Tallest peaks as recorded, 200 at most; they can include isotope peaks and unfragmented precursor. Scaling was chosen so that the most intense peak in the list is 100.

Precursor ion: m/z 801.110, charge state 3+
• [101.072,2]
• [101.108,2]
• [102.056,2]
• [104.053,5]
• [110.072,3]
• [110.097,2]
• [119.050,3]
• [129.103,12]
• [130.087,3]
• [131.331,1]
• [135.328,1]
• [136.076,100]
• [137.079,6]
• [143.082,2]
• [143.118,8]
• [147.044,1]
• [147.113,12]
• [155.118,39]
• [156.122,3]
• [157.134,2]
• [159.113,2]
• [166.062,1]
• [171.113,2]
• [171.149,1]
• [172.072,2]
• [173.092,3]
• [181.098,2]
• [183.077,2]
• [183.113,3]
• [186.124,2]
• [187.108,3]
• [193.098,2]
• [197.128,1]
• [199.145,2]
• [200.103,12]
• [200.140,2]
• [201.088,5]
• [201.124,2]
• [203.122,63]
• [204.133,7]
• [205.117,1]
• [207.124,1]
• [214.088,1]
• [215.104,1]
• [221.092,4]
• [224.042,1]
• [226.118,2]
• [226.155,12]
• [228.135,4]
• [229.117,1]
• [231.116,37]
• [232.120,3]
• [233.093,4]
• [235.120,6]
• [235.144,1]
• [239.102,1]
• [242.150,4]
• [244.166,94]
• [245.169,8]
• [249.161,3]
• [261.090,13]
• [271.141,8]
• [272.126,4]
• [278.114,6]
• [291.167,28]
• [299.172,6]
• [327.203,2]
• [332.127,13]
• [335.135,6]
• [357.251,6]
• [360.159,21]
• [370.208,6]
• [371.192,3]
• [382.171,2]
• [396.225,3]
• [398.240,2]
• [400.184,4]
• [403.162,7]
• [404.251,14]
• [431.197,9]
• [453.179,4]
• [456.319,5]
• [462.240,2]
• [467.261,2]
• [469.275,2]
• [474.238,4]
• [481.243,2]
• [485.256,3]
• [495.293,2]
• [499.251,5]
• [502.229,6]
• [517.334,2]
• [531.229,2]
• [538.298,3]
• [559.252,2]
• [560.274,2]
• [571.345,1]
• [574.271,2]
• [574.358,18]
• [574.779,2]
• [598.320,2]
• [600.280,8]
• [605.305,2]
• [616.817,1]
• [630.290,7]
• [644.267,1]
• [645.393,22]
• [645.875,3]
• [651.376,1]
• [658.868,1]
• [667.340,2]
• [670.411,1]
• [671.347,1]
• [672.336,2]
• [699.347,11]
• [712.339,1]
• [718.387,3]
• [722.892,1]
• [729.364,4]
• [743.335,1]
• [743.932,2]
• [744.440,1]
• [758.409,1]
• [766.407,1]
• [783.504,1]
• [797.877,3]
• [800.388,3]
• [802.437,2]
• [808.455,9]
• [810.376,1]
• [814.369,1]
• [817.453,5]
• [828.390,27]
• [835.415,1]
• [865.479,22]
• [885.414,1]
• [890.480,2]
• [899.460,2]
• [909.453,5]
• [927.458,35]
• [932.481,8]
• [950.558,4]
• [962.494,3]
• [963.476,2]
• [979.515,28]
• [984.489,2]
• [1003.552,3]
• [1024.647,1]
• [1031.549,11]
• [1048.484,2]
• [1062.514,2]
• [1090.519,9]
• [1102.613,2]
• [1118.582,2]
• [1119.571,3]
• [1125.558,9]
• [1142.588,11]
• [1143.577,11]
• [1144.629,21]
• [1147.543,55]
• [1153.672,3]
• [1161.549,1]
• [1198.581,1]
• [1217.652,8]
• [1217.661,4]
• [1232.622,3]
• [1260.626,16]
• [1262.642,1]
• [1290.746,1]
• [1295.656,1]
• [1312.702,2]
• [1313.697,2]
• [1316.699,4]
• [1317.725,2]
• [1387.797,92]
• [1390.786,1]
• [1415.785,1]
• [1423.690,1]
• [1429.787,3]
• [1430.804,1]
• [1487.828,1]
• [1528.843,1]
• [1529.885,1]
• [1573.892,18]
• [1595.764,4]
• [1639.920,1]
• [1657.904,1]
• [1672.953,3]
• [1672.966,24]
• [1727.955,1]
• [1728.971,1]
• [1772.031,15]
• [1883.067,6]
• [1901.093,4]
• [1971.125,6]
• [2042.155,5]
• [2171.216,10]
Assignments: [(147.11, "y1 +K"), (244.17, "y2 +P"), (357.25, "y3 +I"), (456.32, "y4 +V"), (571.35, "y5 +D"), (670.41, "y6 +V"), (783.50, "y7 +I"), (1024.65, "y9 +QL"), (1153.67, "y10 +E"), (1290.75, "y11 +H"), (645.88, "y11++"), (1387.80, "y12 +P"), (743.93, "y13++ +V"), (1573.89, "y14 +S"), (1672.97, "y15 +V"), (1772.03, "y16 +V"), (950.56, "y17++ +Q"), (1971.13, "y18 +A"), (2042.16, "y19 +A"), (2171.22, "y20 +E"), (231.12, "b2 +VM"), (360.16, "b3 +E"), (431.20, "b4 +A"), (502.23, "b5 +A"), (630.29, "b6 +Q"), (729.36, "b7 +V"), (129.10, "y1-H2O"), (130.09, "y1-NH3"), (226.16, "y2-H2O"), (1883.07, "y17-NH3"), (712.34, "b7-NH3"), (203.12, "a2"), (474.24, "a5"), (271.14, "int AAQ"), (272.13, "int EAA"), (299.17, "int AQV"), (327.20, "int QVV"), (332.13, "int MEA"), (370.21, "int AAQV"), (371.19, "int EQL"), (398.24, "int AQVV"), (400.18, "int EAAQ"), (403.16, "int MEAA"), (605.31, "int PHEQL"), (718.39, "int PHEQLI"), (101.07, "immonium Q"), (101.11, "immonium K"), (102.06, "immonium E"), (104.05, "immonium M"), (110.07, "immonium H"), (232.12, "b2 M+1"), (245.17, "y2 M+1"), (744.44, "y13++ M+1")]
Proposed peptide: VMEAAQVVSVPHEQLIVDVIPK
ID confidence: confident
Modified residues: none | Elemental formula: C108H181N27O32S | Share of listed intensity explained: 42% | Cleavages seen: 19 of 21 | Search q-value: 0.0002 | From protein: Cell division protein FtsA (ftsA, P28264) | Neutral mass: 2400.308 Da | Stretches of unproven order: V1-M2, Q14-L15

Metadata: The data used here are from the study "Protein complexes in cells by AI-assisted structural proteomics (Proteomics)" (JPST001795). Sample source (organism): Bacillus subtilis subsp. subtilis str. 168. Experimental condition: strain: 168. Proteolytic enzyme: trypsin. MS instrument: Q Exactive.